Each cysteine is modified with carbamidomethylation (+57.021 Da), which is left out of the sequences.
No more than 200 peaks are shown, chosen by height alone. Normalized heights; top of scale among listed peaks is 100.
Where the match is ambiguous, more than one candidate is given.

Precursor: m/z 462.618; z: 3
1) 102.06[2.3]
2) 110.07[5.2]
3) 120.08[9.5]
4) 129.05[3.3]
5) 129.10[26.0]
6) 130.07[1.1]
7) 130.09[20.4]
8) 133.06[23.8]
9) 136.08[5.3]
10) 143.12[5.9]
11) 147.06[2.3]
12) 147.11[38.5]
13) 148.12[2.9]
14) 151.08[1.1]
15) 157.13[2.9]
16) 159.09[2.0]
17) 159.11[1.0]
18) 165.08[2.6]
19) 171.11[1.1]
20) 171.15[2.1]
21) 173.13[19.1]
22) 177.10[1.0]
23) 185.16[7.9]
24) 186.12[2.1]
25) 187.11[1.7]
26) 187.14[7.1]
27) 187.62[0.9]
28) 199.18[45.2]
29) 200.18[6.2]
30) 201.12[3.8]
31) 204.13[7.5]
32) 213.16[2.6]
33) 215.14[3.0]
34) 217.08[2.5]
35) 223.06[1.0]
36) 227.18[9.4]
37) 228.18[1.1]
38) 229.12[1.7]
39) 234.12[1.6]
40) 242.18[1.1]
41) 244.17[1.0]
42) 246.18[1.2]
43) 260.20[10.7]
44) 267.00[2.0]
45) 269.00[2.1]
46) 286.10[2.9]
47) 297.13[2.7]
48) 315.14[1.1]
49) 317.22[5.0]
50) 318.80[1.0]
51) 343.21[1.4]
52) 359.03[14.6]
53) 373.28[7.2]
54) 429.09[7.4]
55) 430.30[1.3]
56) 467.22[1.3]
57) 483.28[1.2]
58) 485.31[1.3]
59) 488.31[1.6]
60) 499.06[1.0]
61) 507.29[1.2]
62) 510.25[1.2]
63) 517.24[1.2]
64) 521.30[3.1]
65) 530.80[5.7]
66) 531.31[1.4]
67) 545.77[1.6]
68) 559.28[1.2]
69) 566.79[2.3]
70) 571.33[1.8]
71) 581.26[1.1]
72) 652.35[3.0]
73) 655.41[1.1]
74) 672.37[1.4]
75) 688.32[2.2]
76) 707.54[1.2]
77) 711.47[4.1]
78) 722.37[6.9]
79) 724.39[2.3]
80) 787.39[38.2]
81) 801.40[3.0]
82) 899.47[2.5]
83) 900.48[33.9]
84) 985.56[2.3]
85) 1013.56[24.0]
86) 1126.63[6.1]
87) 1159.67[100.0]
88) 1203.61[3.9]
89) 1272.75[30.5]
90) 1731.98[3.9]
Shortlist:
#1 IIVSRSEIDLLK (0.99)
Monoisotopic mass: 1384.8290 Da
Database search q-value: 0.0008
Observed mass: 1384.832 Da
Stretches of unproven order: S4-I8
Peak identities: immonium E 102.06; y(1)-H2O 129.10; y(1)-NH3 130.09; y(1) 147.11; y(1) 13C 148.12; int. VS-CO 159.11; int. IV-CO 185.16; int. VS 187.11; y(3)²⁺ 187.14; a(2) 199.18; a(2) 13C 200.18; int. ID-CO 201.12; int. IV 213.16; int. SE 217.08; b(2) 227.18; b(2) 13C 228.18; int. ID 229.12; y(2)-H2O 242.18; y(2) 260.20; int. VSR 343.21; y(3) 373.28; y(4) 488.31; b(9)²⁺ 507.29; y(9)²⁺ 530.80; y(10)-H2O²⁺ 571.33; b(9) 1013.56; b(10) 1126.63; y(10) 1159.67; y(11) 1272.75

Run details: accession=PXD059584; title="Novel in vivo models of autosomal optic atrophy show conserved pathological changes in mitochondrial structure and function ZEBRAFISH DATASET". Source species: Danio rerio. Sample details: material: larval heads. The protein sample was treated with trypsin for digestion. The instrument used was Q Exactive. These are deconvoluted peaks, so an ion of higher charge, the precursor included, can appear at its 1+ m/z.